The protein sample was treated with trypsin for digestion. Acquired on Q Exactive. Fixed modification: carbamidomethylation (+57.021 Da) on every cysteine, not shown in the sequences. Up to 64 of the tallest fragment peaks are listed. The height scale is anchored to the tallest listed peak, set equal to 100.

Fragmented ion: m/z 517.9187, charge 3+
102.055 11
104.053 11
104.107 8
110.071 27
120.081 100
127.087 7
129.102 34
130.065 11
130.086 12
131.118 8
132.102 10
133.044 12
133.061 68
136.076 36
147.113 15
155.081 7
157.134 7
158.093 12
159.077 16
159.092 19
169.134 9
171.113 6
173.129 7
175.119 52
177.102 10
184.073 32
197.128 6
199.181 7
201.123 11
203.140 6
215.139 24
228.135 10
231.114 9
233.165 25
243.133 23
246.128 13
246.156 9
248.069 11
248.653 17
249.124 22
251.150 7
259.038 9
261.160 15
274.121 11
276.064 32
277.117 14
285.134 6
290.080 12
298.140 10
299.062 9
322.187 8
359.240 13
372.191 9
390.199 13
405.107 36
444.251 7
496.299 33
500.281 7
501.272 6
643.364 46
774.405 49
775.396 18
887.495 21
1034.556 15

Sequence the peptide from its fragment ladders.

The 3+ precursor at m/z 517.9187 corresponds to a neutral mass of 1550.734 Da.

Beginning at water plus a proton (19.018), read the y ions from the C-terminus:
y1 175.119: +156.101 = R
y2 246.156: +71.037 = A
y3 359.240: +113.084 = L/I
y4 496.299: +137.059 = H
y5 643.364: +147.065 = F
y6 774.405: +131.041 = M
y7 887.495: +113.090 = L/I
y8 1034.556: +147.061 = F
What remains between the final y ion and the whole peptide (MH+)? 517.19 = an unresolved gap

Combined: <gap 517.19>FLMFHLAR. These steps give only the mass of each gap. L = Leu or Ile.

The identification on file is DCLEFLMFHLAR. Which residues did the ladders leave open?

DC(+57.02)LE weighs 517.184, for the gap of 517.19.
Total: 1550.737 Da calculated, 1550.734 Da from the precursor.

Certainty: near certain
Interpreted peaks: 175.119 is y1 +R; 246.156 is y2 +A; 359.240 is y3 +L; 496.299 is y4 +H; 248.653 is y4++; 643.364 is y5 +F; 322.187 is y5++; 774.405 is y6 +M; 887.495 is y7 +L; 444.251 is y7++; 1034.556 is y8 +F; 276.064 is b2 +DC; 158.093 is y1-NH3; 248.069 is a2; 215.139 is int. LE-CO; 233.165 is int. FL-CO; 243.133 is int. LE; 246.128 is int. CL-CO; 249.124 is int. EF-CO; 251.150 is int. HL; 261.160 is int. FL; 274.121 is int. CL; 277.117 is int. EF; 285.134 is int. FH; 372.191 is int. LEF-H2O; 390.199 is int. LEF; 102.055 is Imm-E; 104.053 is Imm-M; 110.071 is Imm-H; 120.081 is Imm-F; 133.044 is Imm-C(cam)